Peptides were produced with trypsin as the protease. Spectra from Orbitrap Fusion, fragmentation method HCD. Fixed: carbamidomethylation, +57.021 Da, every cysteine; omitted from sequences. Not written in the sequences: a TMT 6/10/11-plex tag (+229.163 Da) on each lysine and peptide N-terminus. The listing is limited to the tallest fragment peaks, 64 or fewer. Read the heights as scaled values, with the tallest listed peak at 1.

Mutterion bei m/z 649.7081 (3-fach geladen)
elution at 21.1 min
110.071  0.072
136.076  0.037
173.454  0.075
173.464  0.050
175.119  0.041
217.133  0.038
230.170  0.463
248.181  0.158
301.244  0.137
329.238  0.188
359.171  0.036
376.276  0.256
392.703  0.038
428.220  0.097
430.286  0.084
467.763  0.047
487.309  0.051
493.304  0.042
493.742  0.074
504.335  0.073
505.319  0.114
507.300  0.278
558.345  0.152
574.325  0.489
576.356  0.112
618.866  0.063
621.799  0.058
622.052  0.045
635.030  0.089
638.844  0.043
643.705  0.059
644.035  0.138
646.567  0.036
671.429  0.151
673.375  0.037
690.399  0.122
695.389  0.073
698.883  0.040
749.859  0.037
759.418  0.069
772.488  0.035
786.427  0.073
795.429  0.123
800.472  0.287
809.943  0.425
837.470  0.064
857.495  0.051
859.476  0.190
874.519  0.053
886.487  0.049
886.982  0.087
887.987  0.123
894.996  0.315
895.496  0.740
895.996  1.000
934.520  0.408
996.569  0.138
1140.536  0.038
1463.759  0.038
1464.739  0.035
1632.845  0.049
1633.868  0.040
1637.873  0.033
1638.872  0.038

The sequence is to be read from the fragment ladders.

With a charge of 3+, the precursor at m/z 649.7081 amounts to 1946.102 Da as a neutral molecule.

y series, read from the C-terminus, starting from water plus a proton (19.018):
y1 376.276: +357.258 = K(+229.16)
y2 505.319: +129.043 = E
y3 576.356: +71.037 = A
y4 690.399: +114.043 = N
y5 837.470: +147.071 = F
y6 934.520: +97.050 = P
From the final y ion to the full peptide (MH+): 1012.59 = an unassigned stretch

b fragments, read from the N-terminus, starting with one proton (1.007):
b1 329.238: +328.231 = V with the terminal +229.16
b2 430.286: +101.048 = T
b3 558.345: +128.059 = Q
b4 671.429: +113.084 = L/I
b5 800.472: +129.043 = E
b6 857.495: +57.023 = G

From b 857.495, y 934.520 and the neutral mass: 156.10 = R

VTQLEGRPFNAEK is the matched peptide, and its calculated mass is 1946.099 Da. These steps cannot tell L from I.

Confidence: firm, 99%
Peak annotations: 230.170 [intact tag]; 301.244 [a1]; 329.238 [b1]; 359.171 [PFN internal]; 376.276 [y1]; 430.286 [b2]; 467.763 [y6(2+)]; 487.309 [y2-H2O]; 505.319 [y2]; 507.300 [b7(2+)]; 558.345 [b3]; 574.325 [y8(2+)]; 576.356 [y3]; 638.844 [y9(2+)]; 643.705 [precursor-H2O(3+)]; 644.035 [precursor-NH3(3+)]; 671.429 [b4]; 673.375 [y4-NH3]; 690.399 [y4]; 695.389 [y10(2+)]; 759.418 [y11(2+)]; 786.427 [b12(2+)]; 800.472 [b5]; 809.943 [y12(2+)]; 837.470 [y5]; 857.495 [b6]; 934.520 [y6]; 996.569 [b7-NH3]